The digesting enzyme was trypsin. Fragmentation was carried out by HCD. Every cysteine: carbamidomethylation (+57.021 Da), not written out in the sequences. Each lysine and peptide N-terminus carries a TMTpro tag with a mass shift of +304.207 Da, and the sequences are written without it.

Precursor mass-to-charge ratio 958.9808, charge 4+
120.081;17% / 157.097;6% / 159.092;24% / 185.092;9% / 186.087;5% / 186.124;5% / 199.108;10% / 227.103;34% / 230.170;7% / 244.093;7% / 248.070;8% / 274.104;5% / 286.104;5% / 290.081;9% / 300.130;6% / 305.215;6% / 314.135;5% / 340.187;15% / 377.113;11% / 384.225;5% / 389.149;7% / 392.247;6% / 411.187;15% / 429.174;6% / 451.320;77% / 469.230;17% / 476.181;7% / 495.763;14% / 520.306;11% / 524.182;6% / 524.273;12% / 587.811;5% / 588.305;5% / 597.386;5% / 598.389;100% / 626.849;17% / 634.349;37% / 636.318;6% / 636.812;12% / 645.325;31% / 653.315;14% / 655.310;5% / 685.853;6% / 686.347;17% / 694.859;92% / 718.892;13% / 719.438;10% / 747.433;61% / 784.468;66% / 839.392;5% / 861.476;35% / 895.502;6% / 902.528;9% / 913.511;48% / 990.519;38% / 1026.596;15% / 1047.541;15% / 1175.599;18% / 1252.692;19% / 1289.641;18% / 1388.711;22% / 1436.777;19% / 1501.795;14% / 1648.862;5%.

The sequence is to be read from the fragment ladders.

Precursor neutral mass is 3831.894 Da (m/z 958.9808, charge state 4+).

y ions, from the C-terminus, starting at water plus a proton (19.018):
y1 451.320: +432.302 = K(+304.21)
y2 598.389: +147.069 = F
y3 784.468: +186.079 = W
y4 913.511: +129.043 = E
y5 1026.596: +113.085 = L/I
y7 1252.692: +226.096 = a gap, perhaps E + P
y9 1436.777: +184.085 = a gap, perhaps P + S
Spacing between the final y ion and MH+: 2396.12 = an unresolved gap

Series: b; read from: N-terminus; start: a proton (1.007):
b1 392.247: +391.240 = S with the terminal +304.21
b2 520.306: +128.059 = Q
b3 634.349: +114.043 = N
b4 747.433: +113.084 = L/I
b5 861.476: +114.043 = N
b6 990.519: +129.043 = E
b7 1047.541: +57.022 = G
b8 1175.599: +128.058 = Q
b9 1289.641: +114.042 = N
b10 1388.711: +99.070 = V
b11 1501.795: +113.084 = L/I
b12 1648.862: +147.067 = F

From b 1648.862, y 1436.777 and the neutral mass: 748.27 = an unresolved gap

From these steps alone: SQNLNEGQNVLF{748.27}{184.085}{226.096}LEWFK. Mass does not tell L from I, so L stands for either.

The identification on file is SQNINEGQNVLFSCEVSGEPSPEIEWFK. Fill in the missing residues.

748.27 Da is SC(+57.02)EVSGE, whose residues add up to 748.270.
184.085 Da is PS, whose residues add up to 184.085.
226.096 Da is PE, whose residues add up to 226.095.
Peptide mass: 3831.891 Da (calculated).

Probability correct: 0.99
Fragment assignments:
  120.081 immonium F
  157.097 internal-PS-CO
  159.092 immonium W
  185.092 internal-PS
  186.087 internal-GQ
  199.108 internal-EP-CO
  227.103 internal-EP
  244.093 internal-NE
  248.070 internal-SC
  274.104 internal-SGE
  290.081 internal-CE
  300.130 internal-GQN
  305.215 whole tag
  314.135 internal-EPS
  340.187 internal-PEI
  377.113 internal-SCE
  384.225 y3-NH3++
  389.149 internal-CEV
  392.247 b1
  411.187 internal-EPSP
  429.174 internal-NEGQ
  451.320 y1
  469.230 internal-PEIE
  476.181 internal-SCEV
  520.306 b2
  524.182 internal-FSCE
  524.273 internal-PSPEI
  598.389 y2
  626.849 y7++
  634.349 b3
  653.315 internal-PSPEIE
  655.310 internal-PEIEW
  718.892 y9++
  719.438 a4
  747.433 b4
  784.468 y3
  861.476 b5
  895.502 y4-H2O
  913.511 y4
  990.519 b6
  1026.596 y5
  1047.541 b7
  1175.599 b8
  1252.692 y7
  1289.641 b9
  1388.711 b10
  1436.777 y9
  1501.795 b11
  1648.862 b12